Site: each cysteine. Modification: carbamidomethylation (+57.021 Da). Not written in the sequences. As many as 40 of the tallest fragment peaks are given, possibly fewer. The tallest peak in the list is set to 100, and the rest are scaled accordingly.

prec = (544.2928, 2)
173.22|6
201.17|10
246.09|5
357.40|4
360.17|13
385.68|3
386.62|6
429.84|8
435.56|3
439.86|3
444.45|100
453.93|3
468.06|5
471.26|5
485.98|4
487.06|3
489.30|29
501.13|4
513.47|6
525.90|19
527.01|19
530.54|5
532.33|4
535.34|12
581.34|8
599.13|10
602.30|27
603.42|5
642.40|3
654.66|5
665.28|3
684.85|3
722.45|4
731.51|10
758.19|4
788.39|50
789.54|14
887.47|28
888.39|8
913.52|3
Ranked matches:
* SLVGELENAR [0.99]
Formula: C45H78N14O17
Share of listed intensity explained: 72%
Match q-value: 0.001
Precursor neutral mass: 1086.571 Da
Order taken from the database: S1-L2
Annotation: 173.22 (a2) | 201.17 (b2) | 246.09 (y2) | 360.17 (y3) | 444.45 (y8(2+)) | 471.26 (y4-H2O) | 489.30 (y4) | 535.34 (parent-H2O(2+)) | 581.34 (b6-H2O) | 602.30 (y5) | 603.42 (y5 isotope) | 731.51 (y6) | 788.39 (y7) | 789.54 (y7 isotope) | 887.47 (y8) | 888.39 (y8 isotope) | 913.52 (b9)

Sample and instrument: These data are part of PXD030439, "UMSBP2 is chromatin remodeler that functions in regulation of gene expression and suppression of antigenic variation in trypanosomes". The biological material was derived from Trypanosoma brucei. Recorded for this sample: material: cell lysate; treatment: affinity pull-down with TbUMSBP2 bait; extract: high-salt eluate, SDS-PAGE gel band, tryptic digest. Cleaved with trypsin. Fragment spectra were generated by CID and measured on LTQ Orbitrap. Fragment masses are of low resolution, good to about 0.5 m/z.